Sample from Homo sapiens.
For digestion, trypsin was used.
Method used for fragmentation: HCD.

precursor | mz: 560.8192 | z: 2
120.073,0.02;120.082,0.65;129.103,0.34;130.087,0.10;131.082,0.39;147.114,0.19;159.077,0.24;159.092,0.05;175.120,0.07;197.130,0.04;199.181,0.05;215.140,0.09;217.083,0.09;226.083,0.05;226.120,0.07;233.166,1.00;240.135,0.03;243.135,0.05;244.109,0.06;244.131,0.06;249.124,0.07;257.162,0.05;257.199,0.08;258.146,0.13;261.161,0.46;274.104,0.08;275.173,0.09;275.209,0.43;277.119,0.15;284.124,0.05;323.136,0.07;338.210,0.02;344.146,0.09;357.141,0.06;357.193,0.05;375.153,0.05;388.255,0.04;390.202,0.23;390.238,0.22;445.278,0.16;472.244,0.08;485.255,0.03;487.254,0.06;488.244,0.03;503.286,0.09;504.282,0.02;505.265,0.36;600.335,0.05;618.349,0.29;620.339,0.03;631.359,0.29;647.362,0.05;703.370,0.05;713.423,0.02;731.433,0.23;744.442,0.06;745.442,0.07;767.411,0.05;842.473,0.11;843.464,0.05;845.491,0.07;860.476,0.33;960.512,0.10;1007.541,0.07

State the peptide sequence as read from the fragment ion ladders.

The precursor appears at m/z 560.8192 with charge 2+; its neutral mass is 1119.624 Da.

y series, C-terminal residue first, counted from water plus a proton (19.018):
y1 147.114: +128.096 = K
y2 275.209: +128.095 = K
y3 390.238: +115.029 = D
y4 505.265: +115.027 = a gap consistent with D
y5 618.349: +113.084 = L/I
y6 731.433: +113.084 = L/I
y7 860.476: +129.043 = E
y8 1007.541: +147.065 = F
What is left from the last y ion to MH+: 113.09 = L/I

Take a proton (1.007) as the start and read the b series from the N-terminus:
b2 261.161: +260.154 = a gap that may be F + L/I (this step gives no order)
b3 390.202: +129.041 = E
b4 503.286: +113.084 = L/I

That gives LFELL<115.027>DKK; these steps do not settle the rest. Mass does not tell L from I, so L stands for either.

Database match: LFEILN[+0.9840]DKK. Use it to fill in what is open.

115.027: N[+0.9840], 115.027 by calculation
Whole peptide: calculated 1119.618 Da, measured 1119.624.

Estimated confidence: 99%
Fragment assignments:
120.082 Imm-F
129.103 y1-H2O
130.087 y1-NH3
147.114 y1
215.140 int. EI-CO
233.166 a2
243.135 int. EI
244.131 y4-H2O 2+
249.124 int. FE-CO
257.199 y2-H2O
261.161 b2
275.209 y2
277.119 int. FE
344.146 int. LN[+0.9840]D
390.202 b3
390.238 y3
472.244 int. LN[+0.9840]DK
487.254 y4-H2O
503.286 b4
504.282 y8 2+
505.265 y4
600.335 y5-H2O
618.349 y5
713.423 y6-H2O
731.433 y6
842.473 y7-H2O
860.476 y7
1007.541 y8